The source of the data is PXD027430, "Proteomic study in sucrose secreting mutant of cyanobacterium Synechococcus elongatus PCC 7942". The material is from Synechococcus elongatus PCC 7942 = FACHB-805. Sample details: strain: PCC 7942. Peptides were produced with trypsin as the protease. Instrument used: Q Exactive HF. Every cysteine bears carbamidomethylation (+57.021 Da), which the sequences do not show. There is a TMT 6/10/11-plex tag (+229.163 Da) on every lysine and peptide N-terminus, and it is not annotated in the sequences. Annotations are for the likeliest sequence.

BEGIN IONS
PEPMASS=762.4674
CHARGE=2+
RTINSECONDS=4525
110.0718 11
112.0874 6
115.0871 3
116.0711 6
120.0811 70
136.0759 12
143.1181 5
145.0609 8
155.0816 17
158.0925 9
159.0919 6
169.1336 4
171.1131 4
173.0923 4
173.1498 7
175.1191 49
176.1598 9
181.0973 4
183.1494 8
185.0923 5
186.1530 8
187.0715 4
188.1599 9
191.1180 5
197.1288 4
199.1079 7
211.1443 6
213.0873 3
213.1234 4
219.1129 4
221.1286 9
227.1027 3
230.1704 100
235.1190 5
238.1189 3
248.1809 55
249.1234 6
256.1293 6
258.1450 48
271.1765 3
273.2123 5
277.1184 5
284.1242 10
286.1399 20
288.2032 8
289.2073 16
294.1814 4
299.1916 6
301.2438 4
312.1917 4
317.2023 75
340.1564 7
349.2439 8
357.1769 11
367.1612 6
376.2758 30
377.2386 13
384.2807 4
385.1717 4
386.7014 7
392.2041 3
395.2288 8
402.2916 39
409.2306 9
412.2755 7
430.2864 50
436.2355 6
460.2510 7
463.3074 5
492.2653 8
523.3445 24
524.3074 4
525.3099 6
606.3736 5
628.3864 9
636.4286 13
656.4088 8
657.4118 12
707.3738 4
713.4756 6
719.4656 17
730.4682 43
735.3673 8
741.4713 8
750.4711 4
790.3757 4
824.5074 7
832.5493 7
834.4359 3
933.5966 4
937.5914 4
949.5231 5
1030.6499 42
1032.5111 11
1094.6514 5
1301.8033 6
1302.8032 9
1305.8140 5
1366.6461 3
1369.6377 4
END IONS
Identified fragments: y1 (376.2758), y2 (523.3445), y3 (636.4286), y7 (1094.6514), b1 (317.2023), b2 (430.2864), b4 (628.3864), b5 (741.4713), y4-CH4SO (719.4656), y5-CH4SO (832.5493), y6-CH4SO (933.5966), y7-CH4SO (1030.6499), b2-H2O (412.2755), b6-CH4SO (824.5074), b7-CH4SO (937.5914), a1 (289.2073), a2 (402.2916), a5 (713.4756), prec-CH4SO++ (730.4682), internal-IPT-H2O (294.1814), internal-IPT (312.1917), imm F (120.0811), whole tag (230.1704)
Peptide call: SIPTLM[+15.9949]IFK [99%]
Formula: C66[13C]8H124N12[15N]2O17S
Theoretical neutral mass: 1522.9199 Da
Matched intensity: 48%
Bonds covered: 7 of 8
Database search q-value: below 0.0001
Measured neutral mass: 1522.920 Da
Stretches of unproven order: P3-T4
Another precursor seems to contribute: FDGWVTELGDR, charge 2, m/z 762.39; its peaks: y1 (175.1191), y4 (460.2510), b2 (492.2653), b4 (735.3673), b5 (834.4359), y9 (1032.5111)